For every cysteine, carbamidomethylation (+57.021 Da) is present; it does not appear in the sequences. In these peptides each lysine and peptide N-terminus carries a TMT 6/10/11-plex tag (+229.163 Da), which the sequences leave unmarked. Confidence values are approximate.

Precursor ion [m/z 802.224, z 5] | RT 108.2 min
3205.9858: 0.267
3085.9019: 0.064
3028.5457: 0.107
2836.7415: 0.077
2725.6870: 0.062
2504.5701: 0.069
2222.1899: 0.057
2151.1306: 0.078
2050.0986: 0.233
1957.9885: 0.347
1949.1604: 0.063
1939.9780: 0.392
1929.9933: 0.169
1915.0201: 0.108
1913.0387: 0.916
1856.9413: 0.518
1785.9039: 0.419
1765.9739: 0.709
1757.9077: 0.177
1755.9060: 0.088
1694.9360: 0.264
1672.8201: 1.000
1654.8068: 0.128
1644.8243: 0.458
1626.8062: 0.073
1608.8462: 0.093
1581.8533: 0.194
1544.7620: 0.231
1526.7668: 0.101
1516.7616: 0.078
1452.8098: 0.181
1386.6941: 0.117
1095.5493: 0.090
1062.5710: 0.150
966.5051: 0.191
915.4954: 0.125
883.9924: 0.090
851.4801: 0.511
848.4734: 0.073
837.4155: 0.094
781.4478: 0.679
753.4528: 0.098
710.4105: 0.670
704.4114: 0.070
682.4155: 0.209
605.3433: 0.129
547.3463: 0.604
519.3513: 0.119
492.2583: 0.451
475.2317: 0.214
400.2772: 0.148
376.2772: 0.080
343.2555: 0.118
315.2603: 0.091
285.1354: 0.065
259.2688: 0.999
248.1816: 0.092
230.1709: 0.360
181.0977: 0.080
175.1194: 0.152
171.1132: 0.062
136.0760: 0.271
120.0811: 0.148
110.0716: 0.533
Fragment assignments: 175.1194 [y_1], 492.2583 [y_4], 605.3433 [y_5], 704.4114 [y_6], 851.4801 [y_7], 966.5051 [y_8], 1095.5493 [y_9], 1452.8098 [y_10], 1581.8533 [y_11], 1694.9360 [y_12], 1765.9739 [y_13], 1913.0387 [y_14], 2050.0986 [y_15], 2222.1899 [y_17], 3028.5457 [y_25], 343.2555 [b_1], 400.2772 [b_2], 547.3463 [b_3], 710.4105 [b_4], 781.4478 [b_5], 1386.6941 [b_11], 1544.7620 [b_13], 1672.8201 [b_14], 1785.9039 [b_15], 1856.9413 [b_16], 1957.9885 [b_17], 475.2317 [y_4-NH3], 1654.8068 [b_14-H2O], 1939.9780 [b_17-H2O], 315.2603 [a_1], 519.3513 [a_3], 682.4155 [a_4], 753.4528 [a_5], 1516.7616 [a_13], 1644.8243 [a_14], 1757.9077 [a_15], 1929.9933 [a_17], 285.1354 [internal HF], 110.0716 [H immonium], 120.0811 [F immonium], 136.0760 [Y immonium], 230.1709 [tag ion]
Best match: LGFYAPTAGQEASQIATHFALEKEDFVLPGYR with a sodium ion in place of a proton (+21.982 Da) (unlocalised) - 0.90
Species: Bacillus subtilis; Neutral mass: 4006.084 Da

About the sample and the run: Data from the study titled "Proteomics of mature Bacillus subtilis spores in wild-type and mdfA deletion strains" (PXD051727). Sample origin: Bacillus subtilis PY79. The sample: strain: PY79; material: mature spores; extract: high pH reversed-phase peptide fraction; fraction: 7. Proteolysis was carried out with trypsin. Measurements were performed with Orbitrap Fusion as the instrument.